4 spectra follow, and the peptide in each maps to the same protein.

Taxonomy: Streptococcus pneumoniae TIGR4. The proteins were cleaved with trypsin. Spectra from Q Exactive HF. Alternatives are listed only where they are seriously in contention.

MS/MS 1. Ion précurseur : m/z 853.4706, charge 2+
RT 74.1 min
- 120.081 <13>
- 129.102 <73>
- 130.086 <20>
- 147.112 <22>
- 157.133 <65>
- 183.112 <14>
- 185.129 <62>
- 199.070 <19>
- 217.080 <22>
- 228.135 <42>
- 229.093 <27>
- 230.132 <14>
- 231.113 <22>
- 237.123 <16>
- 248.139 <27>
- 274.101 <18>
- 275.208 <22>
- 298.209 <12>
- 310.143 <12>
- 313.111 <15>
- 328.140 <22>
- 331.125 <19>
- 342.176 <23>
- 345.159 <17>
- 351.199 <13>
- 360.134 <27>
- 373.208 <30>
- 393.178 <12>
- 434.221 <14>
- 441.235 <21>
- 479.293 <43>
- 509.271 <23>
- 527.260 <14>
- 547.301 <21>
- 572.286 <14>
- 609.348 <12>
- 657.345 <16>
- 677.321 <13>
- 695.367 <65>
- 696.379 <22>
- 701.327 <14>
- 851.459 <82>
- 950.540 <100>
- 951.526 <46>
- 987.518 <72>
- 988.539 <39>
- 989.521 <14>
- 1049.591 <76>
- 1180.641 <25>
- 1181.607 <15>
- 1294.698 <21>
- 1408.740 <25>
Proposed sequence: ALLNNMVVGVSEGFKK
Chance of being right: 0.99
Lower-ranked matches: none found
Fragment assignments: y1 = 147.112, y2 = 275.208, y4 = 479.293, y6 = 695.367, y8 = 851.459, y9 = 950.540, y10 = 1049.591, y11 = 1180.641, y12 = 1294.698, y13 = 1408.740, b2 = 185.129, b3 = 298.209, b6 = 657.345, y1-H2O = 129.102, y1-NH3 = 130.086, b5-NH3 = 509.271, a2 = 157.133, int SE-H2O = 199.070, int SE = 217.080, int LN = 228.135, int NN = 229.093, int LNN = 342.176, int NMV = 345.159, int NNM = 360.134, imm. F = 120.081

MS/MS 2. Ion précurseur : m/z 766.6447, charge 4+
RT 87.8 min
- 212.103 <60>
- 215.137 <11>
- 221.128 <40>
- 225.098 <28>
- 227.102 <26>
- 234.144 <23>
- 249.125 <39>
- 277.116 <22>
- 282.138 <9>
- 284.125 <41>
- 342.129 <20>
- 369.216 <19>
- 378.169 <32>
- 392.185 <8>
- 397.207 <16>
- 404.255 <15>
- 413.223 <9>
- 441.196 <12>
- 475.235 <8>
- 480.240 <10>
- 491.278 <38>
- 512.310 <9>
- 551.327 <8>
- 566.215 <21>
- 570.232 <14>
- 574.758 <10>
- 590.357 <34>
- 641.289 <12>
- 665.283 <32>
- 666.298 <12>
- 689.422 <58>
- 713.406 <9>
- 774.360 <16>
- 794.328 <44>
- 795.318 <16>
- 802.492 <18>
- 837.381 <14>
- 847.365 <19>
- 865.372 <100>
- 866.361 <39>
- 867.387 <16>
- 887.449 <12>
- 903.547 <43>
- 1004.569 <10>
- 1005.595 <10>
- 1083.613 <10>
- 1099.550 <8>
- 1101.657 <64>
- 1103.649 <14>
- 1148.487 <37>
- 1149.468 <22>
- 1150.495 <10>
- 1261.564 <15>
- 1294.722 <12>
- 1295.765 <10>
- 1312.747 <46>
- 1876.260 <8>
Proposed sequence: SHPDEVEAPEGITFELPNPTTIVVSGISK
Chance of being right: 0.99
Lower-ranked matches: none found
Fragment assignments: y2 = 234.144, y4 = 404.255, y5 = 491.278, y6 = 590.357, y7 = 689.422, y8 = 802.492, y9 = 903.547, y11 = 1101.657, y11++ = 551.327, y13 = 1312.747, y14++ = 713.406, b2 = 225.098, b5 = 566.215, b6 = 665.283, b7 = 794.328, b8 = 865.372, b11 = 1148.487, b12 = 1261.564, y13-H2O = 1294.722, b8-H2O = 847.365, int PN = 212.103, int IT = 215.137, int PE = 227.102, int FE = 277.116, int PEG = 284.125, int PDE = 342.129, int VEAP = 397.207, int PDEV = 441.196

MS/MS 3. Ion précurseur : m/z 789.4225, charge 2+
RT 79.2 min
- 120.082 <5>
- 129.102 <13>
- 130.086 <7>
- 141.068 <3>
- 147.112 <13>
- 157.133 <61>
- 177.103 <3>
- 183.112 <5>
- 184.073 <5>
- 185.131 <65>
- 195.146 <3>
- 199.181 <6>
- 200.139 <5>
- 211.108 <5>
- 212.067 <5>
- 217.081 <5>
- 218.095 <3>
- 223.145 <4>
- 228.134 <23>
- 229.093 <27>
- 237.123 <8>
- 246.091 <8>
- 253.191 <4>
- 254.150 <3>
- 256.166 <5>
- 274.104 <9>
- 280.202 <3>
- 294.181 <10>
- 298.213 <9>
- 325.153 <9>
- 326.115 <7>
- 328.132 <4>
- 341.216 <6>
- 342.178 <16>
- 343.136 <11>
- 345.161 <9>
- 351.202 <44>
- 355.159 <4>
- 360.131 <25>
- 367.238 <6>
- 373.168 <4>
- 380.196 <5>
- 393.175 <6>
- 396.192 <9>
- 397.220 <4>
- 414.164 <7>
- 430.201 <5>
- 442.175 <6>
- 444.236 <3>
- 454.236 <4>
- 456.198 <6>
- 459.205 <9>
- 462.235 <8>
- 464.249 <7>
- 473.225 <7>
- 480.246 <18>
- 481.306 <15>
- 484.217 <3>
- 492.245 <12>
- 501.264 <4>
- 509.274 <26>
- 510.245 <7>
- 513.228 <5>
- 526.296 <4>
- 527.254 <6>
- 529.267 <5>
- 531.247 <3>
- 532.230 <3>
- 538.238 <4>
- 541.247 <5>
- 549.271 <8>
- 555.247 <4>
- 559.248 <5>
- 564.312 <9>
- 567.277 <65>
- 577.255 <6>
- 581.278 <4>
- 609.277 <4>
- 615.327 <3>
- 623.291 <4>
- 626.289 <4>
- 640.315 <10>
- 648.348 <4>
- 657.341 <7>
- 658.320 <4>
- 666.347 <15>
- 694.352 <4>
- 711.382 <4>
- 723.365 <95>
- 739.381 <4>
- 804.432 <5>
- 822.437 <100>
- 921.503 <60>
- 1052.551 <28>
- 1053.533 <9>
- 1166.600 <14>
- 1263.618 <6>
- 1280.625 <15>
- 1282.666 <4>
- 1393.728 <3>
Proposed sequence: ALLNNMVVGVSEGFK
Chance of being right: 0.99
Lower-ranked matches: none found
Fragment assignments: y1 = 147.112, y2 = 294.181, y3 = 351.202, y4 = 480.246, y5 = 567.277, y6 = 666.347, y7 = 723.365, y8 = 822.437, y9 = 921.503, y10 = 1052.551, y11 = 1166.600, y12 = 1280.625, y13 = 1393.728, b2 = 185.131, b3 = 298.213, b5 = 526.296, b6 = 657.341, y1-H2O = 129.102, y1-NH3 = 130.086, y4-H2O = 462.235, y5-H2O = 549.271, y8-H2O = 804.432, y12-NH3 = 1263.618, b3-H2O = 280.202, b5-NH3 = 509.274, b6-NH3 = 640.315, b7-NH3 = 739.381, a2 = 157.133, int LN-CO = 200.139, int SE = 217.081, int NM-CO = 218.095, int LN = 228.134, int NN = 229.093, int NM = 246.091, int VVG = 256.166, int SEG = 274.104, int LLN = 341.216, int LNN = 342.178, int NMV = 345.161, int NNM = 360.131, int NNMV = 459.205, imm. F = 120.082

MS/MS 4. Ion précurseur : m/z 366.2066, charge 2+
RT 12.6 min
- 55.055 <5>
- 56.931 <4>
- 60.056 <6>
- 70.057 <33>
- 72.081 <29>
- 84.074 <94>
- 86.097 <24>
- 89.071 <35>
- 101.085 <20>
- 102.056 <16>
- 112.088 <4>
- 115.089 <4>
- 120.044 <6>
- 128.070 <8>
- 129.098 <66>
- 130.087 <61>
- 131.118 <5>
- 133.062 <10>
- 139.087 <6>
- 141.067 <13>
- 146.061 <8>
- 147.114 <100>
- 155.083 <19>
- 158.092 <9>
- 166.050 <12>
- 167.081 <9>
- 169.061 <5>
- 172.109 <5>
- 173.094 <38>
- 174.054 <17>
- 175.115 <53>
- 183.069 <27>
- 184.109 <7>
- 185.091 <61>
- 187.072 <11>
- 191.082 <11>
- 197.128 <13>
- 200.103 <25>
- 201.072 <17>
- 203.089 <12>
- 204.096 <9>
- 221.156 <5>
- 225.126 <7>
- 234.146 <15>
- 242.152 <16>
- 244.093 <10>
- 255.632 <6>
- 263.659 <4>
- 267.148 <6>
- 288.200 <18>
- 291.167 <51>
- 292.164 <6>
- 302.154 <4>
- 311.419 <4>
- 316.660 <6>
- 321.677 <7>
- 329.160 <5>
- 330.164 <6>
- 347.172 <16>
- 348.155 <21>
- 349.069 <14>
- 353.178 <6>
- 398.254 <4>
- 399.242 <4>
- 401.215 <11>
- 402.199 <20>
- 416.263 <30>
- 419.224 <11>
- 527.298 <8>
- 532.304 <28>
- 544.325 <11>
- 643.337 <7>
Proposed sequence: AQLQGSK
Chance of being right: 0.99
Lower-ranked matches: none found
Fragment assignments: y1 = 147.114, y2 = 234.146, y3 = 291.167, y4 = 419.224, y5 = 532.304, b2 = 200.103, y1-NH3 = 130.087, y4-H2O = 401.215, y4-NH3 = 402.199, y6-NH3 = 643.337, y6-H2O++ = 321.677, a2 = 172.109, imm. L/I = 86.097

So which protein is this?
Large ribosomal subunit protein uL6 (rplF, Q97SU7).

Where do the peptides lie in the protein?
ALLNNMVVGVSEGFK (70-84), ALLNNMVVGVSEGFKK (70-85), AQLQGSK (96-102), SHPDEVEAPEGITFELPNPTTIVVSGISK (110-138).

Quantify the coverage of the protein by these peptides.
52/178 residues (29%).